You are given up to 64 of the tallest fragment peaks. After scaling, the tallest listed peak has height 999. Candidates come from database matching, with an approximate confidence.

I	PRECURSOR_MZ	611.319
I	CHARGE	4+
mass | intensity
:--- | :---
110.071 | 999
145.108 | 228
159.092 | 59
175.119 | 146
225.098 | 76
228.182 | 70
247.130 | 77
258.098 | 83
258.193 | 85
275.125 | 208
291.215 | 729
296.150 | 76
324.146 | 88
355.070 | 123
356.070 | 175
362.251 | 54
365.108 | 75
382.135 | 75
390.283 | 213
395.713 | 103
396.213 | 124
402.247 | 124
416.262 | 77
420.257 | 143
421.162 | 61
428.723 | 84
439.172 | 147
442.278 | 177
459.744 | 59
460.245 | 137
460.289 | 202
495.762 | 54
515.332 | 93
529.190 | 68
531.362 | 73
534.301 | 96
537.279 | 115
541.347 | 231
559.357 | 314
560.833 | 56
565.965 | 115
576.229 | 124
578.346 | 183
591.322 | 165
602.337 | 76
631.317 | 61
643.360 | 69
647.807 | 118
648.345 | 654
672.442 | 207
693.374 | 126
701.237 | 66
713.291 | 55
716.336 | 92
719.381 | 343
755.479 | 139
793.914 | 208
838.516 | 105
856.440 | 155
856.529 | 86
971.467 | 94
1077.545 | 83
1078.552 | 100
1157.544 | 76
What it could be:
1. [iTRAQ4plex]-LTTVLTTHHHWDHAGGNEK[iTRAQ4plex] [high, 99%]
Backbone bonds with an ion: 15 of 18
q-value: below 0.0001
Source protein: Hydroxyacylglutathione hydrolase, mitochondrial (Hagh, Q99KB8)
Location: 96-114
Taxon: Mus musculus
Precursor neutral mass: 2441.247 Da
Residues whose order the peaks leave open: T6-H8
Fragment assignments:
| m/z | ion |
|---|---|
| 110.071 | imm H |
| 291.215 | y1 |
| 648.345 | y5 |
| 719.381 | y6 |
| 559.357 | b4 |
| 541.347 | b4-H2O |
| 145.108 | intact tag |
| 275.125 | HH internal |
| 793.914 | b12++ |
| 672.442 | b5 |
| 460.289 | b3 |
| 442.278 | b3-H2O |
| 591.322 | y4 |
| 856.440 | y7 |
| 439.172 | HWD internal |
| 420.257 | y2 |
| 755.479 | b6-H2O |
| 402.247 | y2-H2O |
| 576.229 | HHWD internal |
| 647.807 | y10++ |
| 534.301 | y3 |
| 971.467 | y8 |
| 716.336 | y11++ |
| 324.146 | HW internal |
| 856.529 | b7-H2O |
| 258.193 | b1 |
| 428.723 | y7++ |
| 247.130 | HH-CO internal |
| 1157.544 | y9 |
| 296.150 | HW-CO internal |
| 531.362 | a4 |
| 643.360 | b10++ |
| 631.317 | y5-NH3 |
| 159.092 | imm W |

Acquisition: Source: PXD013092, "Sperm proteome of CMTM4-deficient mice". The sample material stems from Mus musculus. Recorded for this sample: material: sperm; itraq mix: Cmtm4 knockout and wild type. For digestion, trypsin was used. For these measurements the instrument was Q Exactive.